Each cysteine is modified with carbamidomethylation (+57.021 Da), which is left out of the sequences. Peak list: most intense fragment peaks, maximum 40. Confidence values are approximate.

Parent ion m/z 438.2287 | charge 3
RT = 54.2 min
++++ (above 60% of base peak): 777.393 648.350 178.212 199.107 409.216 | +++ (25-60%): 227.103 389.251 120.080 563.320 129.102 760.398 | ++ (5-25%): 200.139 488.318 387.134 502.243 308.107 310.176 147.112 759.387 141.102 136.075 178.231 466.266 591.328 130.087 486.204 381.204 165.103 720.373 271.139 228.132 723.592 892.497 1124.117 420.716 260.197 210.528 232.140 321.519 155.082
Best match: FCLSK(+114.04)PGVYK
Assignment confidence: high
Modifications: a diglycine remnant of ubiquitin on K5 | Molecular formula: C60H93N15O16S | Calculated monoisotopic mass: 1311.6645 Da | Precursor error: -0.2 ppm | Bond coverage: 6 of 9 | Observed mass: 1311.664 Da | Residues whose order the peaks leave open: F1-C2, S4-K5, G7-V8
What each peak is:
Imm-F: 120.080
y5: 563.320
y1-H2O: 129.102
b2: 308.107
y2: 310.176
y1: 147.112
Imm-Y: 136.075
y4: 466.266
y1-NH3: 130.087
y7: 892.497

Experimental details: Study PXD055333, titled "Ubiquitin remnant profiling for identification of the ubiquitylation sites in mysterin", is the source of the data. The sample was sourced from Homo sapiens. Conditions of this sample: strain: HEK293T; material: cells; extract: K-ε-GG ubiquitin remnant peptide enrichment. Proteolysis: trypsin. Which instrument and fragmentation? Orbitrap Fusion Lumos and HCD.